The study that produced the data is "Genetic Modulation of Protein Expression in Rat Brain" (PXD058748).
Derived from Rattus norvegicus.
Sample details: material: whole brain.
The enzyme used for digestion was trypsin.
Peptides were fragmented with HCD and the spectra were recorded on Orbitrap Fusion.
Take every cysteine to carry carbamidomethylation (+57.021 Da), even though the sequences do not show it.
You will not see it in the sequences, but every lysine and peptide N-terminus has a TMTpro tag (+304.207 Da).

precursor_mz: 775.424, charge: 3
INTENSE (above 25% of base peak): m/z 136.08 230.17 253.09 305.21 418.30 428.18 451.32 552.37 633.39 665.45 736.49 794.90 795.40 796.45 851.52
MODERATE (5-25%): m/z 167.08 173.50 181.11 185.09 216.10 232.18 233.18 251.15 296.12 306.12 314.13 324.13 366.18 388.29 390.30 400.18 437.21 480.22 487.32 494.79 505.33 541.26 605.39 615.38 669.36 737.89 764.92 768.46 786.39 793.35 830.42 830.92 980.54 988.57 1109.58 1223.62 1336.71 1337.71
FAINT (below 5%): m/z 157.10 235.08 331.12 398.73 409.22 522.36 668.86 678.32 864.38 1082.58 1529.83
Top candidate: LSQYPSENLHDAITK - strong
Calculated monoisotopic mass: 2323.2669 Da | Matched intensity: 88% | Backbone bonds with an ion: 13 of 14 | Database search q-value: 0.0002 | Precursor neutral mass: 2323.250 Da | Order taken from the database: P5-S6
Assigned peaks:
mz,ion
136.08,Imm-Y
157.10,internal PS-28
167.08,internal PS-18
185.09,internal PS
216.10,internal SQ
251.15,internal LH
253.09,internal HD
296.12,internal PSE-18
305.21,whole tag
314.13,internal PSE
324.13,internal HDA
331.12,internal SEN
366.18,internal LHD
390.30,a1
418.30,b1
428.18,internal PSEN
437.21,internal LHDA
451.32,y1
480.22,internal NLHD
487.32,b2-18
494.79,y6^2
505.33,b2
541.26,internal PSENL
552.37,y2
605.39,a3
615.38,b3-18
633.39,b3
665.45,y3
678.32,internal PSENLH
736.49,y4
764.92,y11^2
768.46,a4
786.39,b11-17^2
794.90,b11^2
795.40,b11^2 13C
796.45,b4
830.42,b12^2
830.92,b12^2 13C
851.52,y5
980.54,b6
988.57,y6
1109.58,b7
1223.62,b8
1336.71,b9
1337.71,b9 13C